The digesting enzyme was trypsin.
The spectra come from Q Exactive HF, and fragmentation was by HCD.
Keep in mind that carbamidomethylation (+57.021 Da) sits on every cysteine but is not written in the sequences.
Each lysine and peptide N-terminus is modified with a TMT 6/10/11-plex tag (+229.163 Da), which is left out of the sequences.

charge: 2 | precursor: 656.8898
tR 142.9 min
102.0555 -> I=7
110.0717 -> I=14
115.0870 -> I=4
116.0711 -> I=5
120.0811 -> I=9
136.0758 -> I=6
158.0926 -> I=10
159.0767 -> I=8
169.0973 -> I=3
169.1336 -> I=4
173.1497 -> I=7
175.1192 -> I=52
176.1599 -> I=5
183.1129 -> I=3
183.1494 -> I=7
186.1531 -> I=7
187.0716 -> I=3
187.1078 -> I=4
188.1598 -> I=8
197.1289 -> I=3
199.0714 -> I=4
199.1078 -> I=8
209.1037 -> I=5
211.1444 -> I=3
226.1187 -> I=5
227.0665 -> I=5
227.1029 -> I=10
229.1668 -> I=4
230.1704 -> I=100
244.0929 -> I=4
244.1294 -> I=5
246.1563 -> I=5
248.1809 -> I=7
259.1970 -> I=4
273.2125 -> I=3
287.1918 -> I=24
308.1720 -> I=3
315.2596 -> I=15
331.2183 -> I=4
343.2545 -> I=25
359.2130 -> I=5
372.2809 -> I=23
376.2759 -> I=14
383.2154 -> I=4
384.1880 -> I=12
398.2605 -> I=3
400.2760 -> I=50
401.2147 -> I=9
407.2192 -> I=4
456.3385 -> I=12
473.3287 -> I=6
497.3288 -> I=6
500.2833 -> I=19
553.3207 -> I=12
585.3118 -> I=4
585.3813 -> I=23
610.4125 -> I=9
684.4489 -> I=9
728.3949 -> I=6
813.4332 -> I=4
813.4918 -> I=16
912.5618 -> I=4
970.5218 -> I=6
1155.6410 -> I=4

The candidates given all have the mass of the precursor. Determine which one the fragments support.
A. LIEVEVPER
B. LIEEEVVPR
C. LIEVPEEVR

Selected: A, LIEVEVPER. Per candidate, the matched b and y ions number 11 for A, 6 for B and 7 for C.

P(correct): 99%
Ion assignments: 102.06 [imm(E)], 158.09 [y(1)-NH3], 175.12 [y(1)], 230.17 [whole tag], 315.26 [a(1)], 343.25 [b(1)], 384.19 [y(3)-NH3], 401.21 [y(3)], 456.34 [b(2)], 500.28 [y(4)], 585.38 [b(3)], 684.45 [b(4)], 728.39 [y(6)], 813.49 [b(5)], 912.56 [b(6)], 970.52 [y(8)]